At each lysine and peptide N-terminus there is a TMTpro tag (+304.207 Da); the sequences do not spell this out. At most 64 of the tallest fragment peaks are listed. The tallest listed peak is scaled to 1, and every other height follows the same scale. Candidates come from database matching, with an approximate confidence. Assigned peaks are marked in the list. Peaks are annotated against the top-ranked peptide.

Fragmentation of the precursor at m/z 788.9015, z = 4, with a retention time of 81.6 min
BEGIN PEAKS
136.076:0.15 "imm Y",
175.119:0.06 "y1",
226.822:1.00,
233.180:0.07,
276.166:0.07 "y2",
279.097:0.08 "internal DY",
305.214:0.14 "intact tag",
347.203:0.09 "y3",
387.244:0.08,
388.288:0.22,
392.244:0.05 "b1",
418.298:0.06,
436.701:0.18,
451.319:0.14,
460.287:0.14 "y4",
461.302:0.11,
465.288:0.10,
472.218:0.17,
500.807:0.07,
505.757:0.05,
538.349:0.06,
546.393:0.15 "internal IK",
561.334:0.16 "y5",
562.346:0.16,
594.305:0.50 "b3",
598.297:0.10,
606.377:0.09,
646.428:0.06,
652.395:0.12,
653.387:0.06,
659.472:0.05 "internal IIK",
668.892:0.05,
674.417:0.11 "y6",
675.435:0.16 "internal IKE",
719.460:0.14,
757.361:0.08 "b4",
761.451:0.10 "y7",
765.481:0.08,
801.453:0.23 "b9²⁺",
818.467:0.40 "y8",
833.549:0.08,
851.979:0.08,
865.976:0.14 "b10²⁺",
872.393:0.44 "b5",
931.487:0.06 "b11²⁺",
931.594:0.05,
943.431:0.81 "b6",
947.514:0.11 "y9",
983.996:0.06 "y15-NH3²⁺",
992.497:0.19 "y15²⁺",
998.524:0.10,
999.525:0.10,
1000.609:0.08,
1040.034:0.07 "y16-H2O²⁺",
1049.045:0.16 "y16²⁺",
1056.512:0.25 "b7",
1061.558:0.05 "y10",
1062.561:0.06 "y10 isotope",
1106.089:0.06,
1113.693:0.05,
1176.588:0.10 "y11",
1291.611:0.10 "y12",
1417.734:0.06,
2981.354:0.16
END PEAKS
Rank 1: SSDYDAIIKEMDDNEGSLTLATR - confident
Molecular formula: C121[13C]14H220N30[15N]4O49S
Theoretical neutral mass: 3151.5840 Da
Matched intensity: 57%
Precursor neutral mass: 3151.577 Da

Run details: The sample was digested using trypsin. Mass spectrometer: Orbitrap Fusion Lumos.